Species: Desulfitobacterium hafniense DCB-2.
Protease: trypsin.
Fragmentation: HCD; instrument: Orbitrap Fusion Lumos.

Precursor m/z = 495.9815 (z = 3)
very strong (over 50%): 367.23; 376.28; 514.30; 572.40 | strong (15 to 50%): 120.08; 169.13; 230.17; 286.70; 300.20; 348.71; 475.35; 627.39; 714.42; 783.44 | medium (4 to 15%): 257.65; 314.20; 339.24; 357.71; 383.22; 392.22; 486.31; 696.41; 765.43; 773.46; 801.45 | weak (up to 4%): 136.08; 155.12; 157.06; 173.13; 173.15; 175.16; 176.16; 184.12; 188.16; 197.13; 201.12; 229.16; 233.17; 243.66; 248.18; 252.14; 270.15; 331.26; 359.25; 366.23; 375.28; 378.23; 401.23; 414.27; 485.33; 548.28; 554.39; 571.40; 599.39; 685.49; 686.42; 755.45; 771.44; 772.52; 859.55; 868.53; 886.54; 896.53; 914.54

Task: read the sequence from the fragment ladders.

Neutral mass 1484.923 Da (precursor m/z 495.9815, 3+).

y series (read from the C-terminus; start 19.018, water plus a proton):
y1 376.28: +357.26 = K(+229.16)
y2 475.35: +99.07 = V
y3 572.40: +97.05 = P
y4 685.49: +113.09 = L/I
y5 772.52: +87.03 = S
y6 859.55: +87.03 = S
From the final y ion to the full peptide (MH+): 626.38 = a gap, left open

b fragments, read from the N-terminus, starting with one proton (1.007):
b1 367.23: +366.22 = H with the terminal +229.16
b2 514.30: +147.07 = F
b3 627.39: +113.09 = L/I
b4 714.42: +87.03 = S
b5 801.45: +87.03 = S
b6 914.54: +113.09 = L/I
The last b ion falls 553.38 short of MH+ minus water, which corresponds to a gap, left open

The peptide that matches is [TMT6plex]-HFLSSLPVK[TMT6plex], with a calculated mass of 1484.912 Da. The steps do not tell L from I, so the letters chosen there are not shown by the ladders.

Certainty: 99%
Fragment annotation:
120.08: immonium F
169.13: int. PV-CO
173.13: int. LS-CO
184.12: b1(2+)
197.13: int. PV
201.12: int. LS
230.17: tag ion
257.65: b2(2+)
286.70: y3(2+)
314.20: b3(2+)
339.24: a1
348.71: b4-H2O(2+)
357.71: b4(2+)
359.25: y1-NH3
367.23: b1
376.28: y1
392.22: b5-H2O(2+)
401.23: b5(2+)
475.35: y2
486.31: a2
514.30: b2
554.39: y3-H2O
572.40: y3
599.39: a3
627.39: b3
685.49: y4
686.42: a4
696.41: b4-H2O
714.42: b4
772.52: y5
773.46: a5
783.44: b5-H2O
801.45: b5
859.55: y6
886.54: a6
896.53: b6-H2O
914.54: b6